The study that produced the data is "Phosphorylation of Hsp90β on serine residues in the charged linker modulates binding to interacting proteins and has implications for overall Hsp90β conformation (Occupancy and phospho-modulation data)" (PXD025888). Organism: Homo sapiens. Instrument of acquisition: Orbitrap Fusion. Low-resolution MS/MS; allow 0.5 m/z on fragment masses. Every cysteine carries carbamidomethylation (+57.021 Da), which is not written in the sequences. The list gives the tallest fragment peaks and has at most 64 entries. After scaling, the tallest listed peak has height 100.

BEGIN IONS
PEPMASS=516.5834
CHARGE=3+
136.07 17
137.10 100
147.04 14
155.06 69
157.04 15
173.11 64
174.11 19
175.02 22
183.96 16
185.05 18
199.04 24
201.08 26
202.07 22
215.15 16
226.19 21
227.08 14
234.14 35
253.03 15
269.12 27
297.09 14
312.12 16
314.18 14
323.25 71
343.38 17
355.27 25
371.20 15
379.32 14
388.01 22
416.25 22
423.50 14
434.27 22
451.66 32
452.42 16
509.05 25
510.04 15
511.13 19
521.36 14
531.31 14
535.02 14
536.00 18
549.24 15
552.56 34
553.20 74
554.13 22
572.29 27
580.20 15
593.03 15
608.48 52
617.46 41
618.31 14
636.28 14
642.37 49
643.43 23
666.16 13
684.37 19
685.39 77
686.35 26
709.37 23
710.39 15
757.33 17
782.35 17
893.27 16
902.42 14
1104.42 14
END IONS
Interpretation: GGSLESDGCPK[Label:13C(6)15N(2)]EPAK[Label:13C(6)15N(2)] (0.99)
Mods: a heavy SILAC label on K11 and a heavy SILAC label on K15 | Formula: C50[13C]12H102N14[15N]4O25S | Theoretical neutral mass: 1546.7268 Da | Cleavages seen: 9 of 14 | Source protein: Methyl-CpG-binding protein 2 (MECP2, P51608) | Organism: Homo sapiens
Peak annotations: 155.06: y1 | 226.19: y2 | 323.25: y3 | 685.39: y6 | 902.42: y8 | 451.66: y8^2 | 1104.42: y10 | 553.20: y10^2 | 617.46: y11^2 | 531.31: b6 | 549.24: b11^2 | 137.10: y1-18 | 434.27: y4-18 | 608.48: y11-18^2 | 183.96: b3-18 | 297.09: b4-18 | 343.38: y6^2 or b8-18^2 | 686.35: y6 iso1